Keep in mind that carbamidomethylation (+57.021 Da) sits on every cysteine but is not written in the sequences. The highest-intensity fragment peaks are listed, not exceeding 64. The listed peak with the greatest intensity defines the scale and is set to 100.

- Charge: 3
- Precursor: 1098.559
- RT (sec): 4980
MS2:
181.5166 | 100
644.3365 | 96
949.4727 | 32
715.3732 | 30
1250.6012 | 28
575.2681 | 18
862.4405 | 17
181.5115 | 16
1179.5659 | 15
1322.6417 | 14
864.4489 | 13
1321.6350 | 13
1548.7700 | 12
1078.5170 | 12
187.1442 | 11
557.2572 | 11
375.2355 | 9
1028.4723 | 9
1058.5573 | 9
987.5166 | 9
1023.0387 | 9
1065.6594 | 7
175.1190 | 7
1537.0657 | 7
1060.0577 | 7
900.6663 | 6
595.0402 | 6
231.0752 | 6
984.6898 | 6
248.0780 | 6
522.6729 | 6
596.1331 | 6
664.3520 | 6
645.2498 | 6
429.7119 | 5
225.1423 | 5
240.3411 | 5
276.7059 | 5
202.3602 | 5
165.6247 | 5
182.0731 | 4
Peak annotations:
m/z 175.12: y1 +R
m/z 375.24: y3 +TV
m/z 644.34: y6 +PGD
m/z 715.37: y7 +A
m/z 862.44: y8 +F
m/z 949.47: y9 +S
m/z 1078.52: y10 +E
m/z 1179.57: y11 +T
m/z 1250.60: y12 +A
m/z 1321.64: y13 +A
m/z 1548.77: y15 +NL
m/z 575.27: b6
m/z 557.26: b6-H2O
m/z 1028.47: b10-H2O
m/z 187.14: a2
m/z 1322.64: y13 M+1
Matches:
1) TLDSGTPCTLATTLLTVNLAATESFAPGDTVR 0.90
Modifications: only the fixed ones | Elemental formula: C141H233N37O51S | Calculated monoisotopic mass: 3292.6497 Da | Backbone bonds with an ion: 12 of 31 | Observed mass: 3292.655 Da

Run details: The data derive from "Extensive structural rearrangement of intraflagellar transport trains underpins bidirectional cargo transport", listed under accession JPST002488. The biological source of the sample is Chlamydomonas reinhardtii. Experimental condition: strain: CC-4422 (dhc1b-3, mt+); genotype: dhc1b-3 temperature-sensitive dynein-2 heavy chain mutant; material: cilia; treatment: 34 °C for 10 hours, in situ DSSO cross-linking; medium: Tris-acetate-phosphate (TAP); extract: DSSO cross-linked peptides, size exclusion chromatography fraction; fraction: SEC B2. The enzyme used for digestion was trypsin. The peptides were measured on Orbitrap Eclipse.